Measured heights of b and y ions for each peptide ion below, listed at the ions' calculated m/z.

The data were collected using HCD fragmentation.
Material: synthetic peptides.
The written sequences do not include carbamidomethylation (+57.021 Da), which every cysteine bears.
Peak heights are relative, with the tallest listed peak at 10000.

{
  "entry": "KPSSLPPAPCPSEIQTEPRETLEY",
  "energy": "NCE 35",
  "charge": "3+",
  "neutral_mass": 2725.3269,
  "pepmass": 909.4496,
  "mass_to_charge": [157.097, 182.081, 226.155, 305.682, 311.124, 313.187, 389.727, 400.219, 438.253, 513.303, 518.268, 610.356, 778.446, 907.452, 910.448, 1035.529, 1107.523, 1137.542, 1265.601, 1348.657, 1378.685],
  "relInt": [700, 5298, 1801, 500, 600, 700, 600, 500, 500, 8799, 800, 1400, 10000, 10000, 4700, 3201, 1100, 4399, 3201, 600, 800],
  "ann": ["b3++", "y1+", "b2+", "b6++", "y2+", "b3+", "b8++", "b4+", "b9++", "b5+", "b10++", "b6+", "b8+", "y7+", "b17++", "b10+", "y19++", "y9+", "y10+", "b13+", "y11+"]
}

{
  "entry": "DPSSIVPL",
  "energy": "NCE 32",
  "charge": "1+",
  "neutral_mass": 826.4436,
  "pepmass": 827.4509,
  "mass_to_charge": [213.087, 229.155, 300.119, 328.223, 387.151, 500.235, 599.304],
  "relInt": [1224, 5918, 2245, 1632, 5918, 9185, 10000],
  "ann": ["b2+", "y2+", "b3+", "y3+", "b4+", "b5+", "b6+"]
}

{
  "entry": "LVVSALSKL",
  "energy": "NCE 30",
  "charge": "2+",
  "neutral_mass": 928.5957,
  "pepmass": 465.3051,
  "mass_to_charge": [132.102, 213.160, 260.197, 312.228, 347.229, 359.229, 460.313, 531.350, 618.382, 717.451, 816.519],
  "relInt": [2200, 6699, 1500, 400, 1400, 400, 1100, 1400, 4399, 10000, 1000],
  "ann": ["y1+", "b2+", "y2+", "b3+", "y3+", "y7++", "y4+", "y5+", "y6+", "y7+", "y8+"]
}

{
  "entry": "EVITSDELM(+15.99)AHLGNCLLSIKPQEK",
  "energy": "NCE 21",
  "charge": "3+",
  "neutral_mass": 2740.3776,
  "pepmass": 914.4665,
  "mass_to_charge": [147.113, 229.118, 342.202, 415.243, 443.250, 501.267, 629.362, 665.363, 693.874, 774.352, 818.946, 829.478, 854.464, 927.982, 942.562, 956.961, 984.524, 1049.045, 1106.559, 1150.075, 1200.599, 1242.567, 1257.141],
  "relInt": [1233, 7535, 2740, 685, 1644, 1507, 959, 685, 1780, 1233, 1370, 1096, 2054, 1507, 1096, 685, 959, 1370, 3288, 5753, 10000, 1096, 4247],
  "ann": ["y1+", "b2+", "b3+", "y7++", "b4+", "y4+", "y5+", "y11++", "y12++", "b7+", "y14++", "y7+", "y15++", "y16++", "y8+", "b17++", "y17++", "y18++", "y19++", "y20++", "y21++", "b11+", "y22++"]
}

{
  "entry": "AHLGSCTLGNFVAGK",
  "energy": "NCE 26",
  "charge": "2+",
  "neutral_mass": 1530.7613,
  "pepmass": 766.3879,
  "mass_to_charge": [147.113, 204.134, 209.103, 275.171, 322.187, 374.240, 379.209, 466.241, 521.308, 579.772, 635.351, 662.340, 692.373, 727.319, 730.869, 805.457, 840.403, 897.425, 906.504, 1011.468, 1066.535, 1153.567, 1158.536, 1210.589, 1257.604, 1323.673, 1328.642, 1385.663],
  "relInt": [800, 2000, 10000, 2600, 4700, 800, 800, 600, 400, 800, 200, 700, 1400, 300, 2200, 700, 800, 300, 800, 700, 1000, 1200, 1200, 6001, 1600, 6201, 1500, 500],
  "ann": ["y1+", "y2+", "b2+", "y3+", "b3+", "y4+", "b4+", "b5+", "y5+", "b11++", "y6+", "y13++", "y7+", "b7+", "y14++", "y8+", "b8+", "b9+", "y9+", "b10+", "y10+", "y11+", "b11+", "y12+", "b12+", "y13+", "b13+", "b14+"]
}

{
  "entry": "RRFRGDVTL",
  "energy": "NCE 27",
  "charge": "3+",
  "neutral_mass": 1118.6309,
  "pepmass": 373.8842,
  "mass_to_charge": [132.102, 233.150, 308.693, 337.204, 394.717, 444.252, 494.775],
  "relInt": [5610, 1952, 4392, 1464, 10000, 2439, 1219],
  "ann": ["y1+", "y2+", "b4++", "b5++", "b6++", "b7++", "b8++"]
}